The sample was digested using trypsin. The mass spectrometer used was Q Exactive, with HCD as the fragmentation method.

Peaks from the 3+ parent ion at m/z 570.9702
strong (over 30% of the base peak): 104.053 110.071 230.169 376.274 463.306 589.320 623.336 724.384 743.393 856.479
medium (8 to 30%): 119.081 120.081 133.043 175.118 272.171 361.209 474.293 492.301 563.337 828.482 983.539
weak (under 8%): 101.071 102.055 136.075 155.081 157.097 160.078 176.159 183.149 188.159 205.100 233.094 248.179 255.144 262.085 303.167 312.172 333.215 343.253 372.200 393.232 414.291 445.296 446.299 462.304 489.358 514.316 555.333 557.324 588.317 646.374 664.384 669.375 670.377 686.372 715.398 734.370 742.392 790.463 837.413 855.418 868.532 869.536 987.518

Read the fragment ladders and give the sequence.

Precursor m/z = 570.9702, charge = 3+, neutral mass = 1709.889 Da.

y series, C-terminal end first, starting from the mass of water plus a proton (19.018):
y1 376.274: +357.256 = K(+229.16)
y2 463.306: +87.032 = S
y3 623.336: +160.030 = C(+57.02)
y4 724.384: +101.048 = T
y5 855.418: +131.034 = M
Between the last y ion and the whole peptide (MH+): 855.48 = a stretch of undetermined residues

b fragments, read from the N-terminus, starting with one proton (1.007):
b1 361.209: +360.202 = M with the terminal +229.16
b2 474.293: +113.084 = L/I
b3 589.320: +115.027 = D
b4 686.372: +97.052 = P
b5 743.393: +57.021 = G
b6 856.479: +113.086 = L/I
b7 987.518: +131.039 = M

The match is the peptide [TMT6plex]-MLDPGLMTC[Carbamidomethyl]SK[TMT6plex]. Its calculated mass is 1709.892 Da. These steps cannot tell L from I.

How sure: confident, 99%
Peak labels: 104.053 imm. M, 133.043 imm. C(cam), 155.081 internal PG, 205.100 internal MT-CO, 230.169 cleaved tag, 233.094 internal MT, 262.085 internal TC[Carbamidomethyl], 303.167 y3-H2O^2, 312.172 y3^2, 333.215 a1, 361.209 b1, 376.274 y1, 445.296 y2-H2O, 446.299 a2, 463.306 y2, 474.293 b2, 589.320 b3, 623.336 y3, 686.372 b4, 715.398 a5, 724.384 y4, 743.393 b5, 828.482 a6, 837.413 y5-H2O, 855.418 y5, 856.479 b6, 987.518 b7